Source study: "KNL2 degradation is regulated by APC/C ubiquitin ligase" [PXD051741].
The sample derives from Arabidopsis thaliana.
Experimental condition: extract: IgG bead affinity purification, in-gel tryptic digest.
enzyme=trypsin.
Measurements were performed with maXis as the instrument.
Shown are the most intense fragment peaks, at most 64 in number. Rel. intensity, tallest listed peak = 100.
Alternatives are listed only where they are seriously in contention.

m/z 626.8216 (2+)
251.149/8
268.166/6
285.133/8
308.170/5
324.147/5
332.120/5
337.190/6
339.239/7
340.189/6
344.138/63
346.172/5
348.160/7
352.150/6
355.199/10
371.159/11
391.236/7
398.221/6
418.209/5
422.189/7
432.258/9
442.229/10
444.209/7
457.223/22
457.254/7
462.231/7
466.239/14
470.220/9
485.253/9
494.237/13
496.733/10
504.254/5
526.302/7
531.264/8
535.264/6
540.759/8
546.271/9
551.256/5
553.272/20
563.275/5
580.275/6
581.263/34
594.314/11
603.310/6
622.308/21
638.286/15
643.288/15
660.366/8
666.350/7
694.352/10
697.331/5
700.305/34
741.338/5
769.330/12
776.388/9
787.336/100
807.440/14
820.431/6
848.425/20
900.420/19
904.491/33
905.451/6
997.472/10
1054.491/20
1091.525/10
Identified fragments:
344.138,y3
457.223,y4
643.288,y6
700.305,y7
787.336,y8
900.420,y9
997.472,y10
1054.491,y11
769.330,y8-H2O
268.166,internal GPI
308.170,internal LHG
355.199,internal GPIS
Peptide candidates:
* VVGPISGADLHGM [99%]
Elemental formula: C54H89N15O17S
Monoisotopic mass: 1251.6282 Da
Precursor mass error: +0.4 ppm
Explained intensity: 39%
Backbone bonds with an ion: 8 of 12
Protein: Desmoglein-1 (DSG1, Q02413)
Protein's organism: Homo sapiens
Neutral mass: 1251.629 Da
Peptide ends: one end was not made by the enzyme